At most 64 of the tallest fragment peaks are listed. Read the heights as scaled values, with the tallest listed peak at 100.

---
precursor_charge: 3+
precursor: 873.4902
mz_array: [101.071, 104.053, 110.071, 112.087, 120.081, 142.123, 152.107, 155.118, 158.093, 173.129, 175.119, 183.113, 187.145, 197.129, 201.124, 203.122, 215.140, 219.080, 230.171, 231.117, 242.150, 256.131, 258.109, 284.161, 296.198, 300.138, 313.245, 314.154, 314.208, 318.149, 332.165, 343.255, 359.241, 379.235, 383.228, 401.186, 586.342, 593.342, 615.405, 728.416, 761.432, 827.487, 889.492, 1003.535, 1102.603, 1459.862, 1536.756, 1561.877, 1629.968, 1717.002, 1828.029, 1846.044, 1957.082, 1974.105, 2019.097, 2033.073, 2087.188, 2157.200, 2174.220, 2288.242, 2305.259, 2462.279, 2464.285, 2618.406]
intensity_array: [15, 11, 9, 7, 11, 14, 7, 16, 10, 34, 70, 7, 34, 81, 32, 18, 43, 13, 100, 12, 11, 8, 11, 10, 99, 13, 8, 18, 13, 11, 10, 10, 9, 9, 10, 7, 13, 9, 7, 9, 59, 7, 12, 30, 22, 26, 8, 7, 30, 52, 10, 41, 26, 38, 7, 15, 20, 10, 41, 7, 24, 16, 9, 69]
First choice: LTVMSLQESGLK[TMT6plex]VNQPASFAIR 99%
Molecular formula: C113[13C]4H197N30[15N]O34S
Calculated mass: 2617.4464 Da
Precursor error: +0.9 ppm
Cleavages seen: 16 of 21
Source protein: Filamin-B (FLNB, O75369)
Order taken from the database: L1-T2, G10-L11, P16-A17, S18-F19, A20-I21
Ion assignments: 101.071 is Q immonium, 104.053 is M immonium, 112.087 is R-17 immonium, 120.081 is F immonium, 158.093 is y1-17, 173.129 is internal-TV-28, 175.119 is y1, 183.113 is internal-TV-18, 187.145 is a2, 197.129 is b2-18, 201.124 is internal-TV, 203.122 is internal-VM-28, 215.140 is b2, 219.080 is internal-MS, 230.171 is cleaved tag, 231.117 is internal-VM, 242.150 is internal-LQ, 256.131 is internal-PAS, 258.109 is internal-QE, 296.198 is b3-18, 300.138 is internal-VMS-18, 314.154 is internal-TVM-18, 314.208 is b3, 318.149 is internal-VMS, 332.165 is internal-TVM, 359.241 is y3, 593.342 is y5, 615.405 is internal-SGLK[TMT6plex], 761.432 is y7, 889.492 is y8, 1003.535 is y9, 1102.603 is y10, 1459.862 is y11, 1629.968 is y13, 1717.002 is y14, 1828.029 is y15-18, 1846.044 is y15, 1957.082 is y16-17, 1974.105 is y16, 2087.188 is y17, 2157.200 is y18-17, 2174.220 is y18, 2288.242 is y19-17, 2305.259 is y19

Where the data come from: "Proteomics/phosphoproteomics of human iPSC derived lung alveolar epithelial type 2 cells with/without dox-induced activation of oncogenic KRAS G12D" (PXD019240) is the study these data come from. Sample source (organism): Homo sapiens. Sample details: strain: iPSC line with NKX2-1 GFP and SFTPC tdTomato reporters; material: iPSC-derived alveolar epithelial type 2 cells; genotype: doxycycline-inducible KRAS G12D in AAVS1; extract: whole proteome; tmt mix: doxycycline vs vehicle. The protein sample was treated with trypsin for digestion. The data come from Q Exactive HF-X. Where isotope peaks gave a fragment's charge, it was converted to its singly charged m/z.